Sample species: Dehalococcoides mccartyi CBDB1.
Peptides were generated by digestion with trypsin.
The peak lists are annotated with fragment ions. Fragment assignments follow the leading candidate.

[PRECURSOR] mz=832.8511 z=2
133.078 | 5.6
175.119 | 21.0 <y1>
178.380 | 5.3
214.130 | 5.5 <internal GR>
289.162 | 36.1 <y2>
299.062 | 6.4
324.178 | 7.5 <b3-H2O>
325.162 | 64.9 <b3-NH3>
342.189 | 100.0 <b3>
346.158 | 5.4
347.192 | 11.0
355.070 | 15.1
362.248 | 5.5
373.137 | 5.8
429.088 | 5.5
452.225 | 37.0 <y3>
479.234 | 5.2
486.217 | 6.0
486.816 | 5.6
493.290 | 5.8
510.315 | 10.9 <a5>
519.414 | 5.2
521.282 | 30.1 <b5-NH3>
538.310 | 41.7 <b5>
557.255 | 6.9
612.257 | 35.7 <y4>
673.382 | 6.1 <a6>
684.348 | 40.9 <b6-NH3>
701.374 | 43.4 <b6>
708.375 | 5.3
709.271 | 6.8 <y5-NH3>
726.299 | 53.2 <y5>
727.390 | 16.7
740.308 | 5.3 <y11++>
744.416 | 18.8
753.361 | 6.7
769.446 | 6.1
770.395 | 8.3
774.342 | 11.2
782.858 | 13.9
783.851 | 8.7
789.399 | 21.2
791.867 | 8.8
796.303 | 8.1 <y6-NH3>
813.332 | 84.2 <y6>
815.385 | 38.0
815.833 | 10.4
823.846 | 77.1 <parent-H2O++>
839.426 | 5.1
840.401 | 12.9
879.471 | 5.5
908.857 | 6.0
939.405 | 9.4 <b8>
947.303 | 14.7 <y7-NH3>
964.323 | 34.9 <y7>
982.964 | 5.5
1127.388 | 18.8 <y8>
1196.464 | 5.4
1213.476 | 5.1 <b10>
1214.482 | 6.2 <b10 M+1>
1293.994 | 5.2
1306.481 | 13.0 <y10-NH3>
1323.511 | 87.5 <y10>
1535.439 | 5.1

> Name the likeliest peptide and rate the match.
QGRPVYC[Trioxidation]SNC[Carbamidomethyl]YNR [probable, 90%]

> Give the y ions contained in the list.
y1, y2, y3, y4, y5, y6, y7, y8, y10 and y11.

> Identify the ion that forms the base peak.
The peak at m/z 342.189 is b3: the first 3 residues (QGR), charge 1+.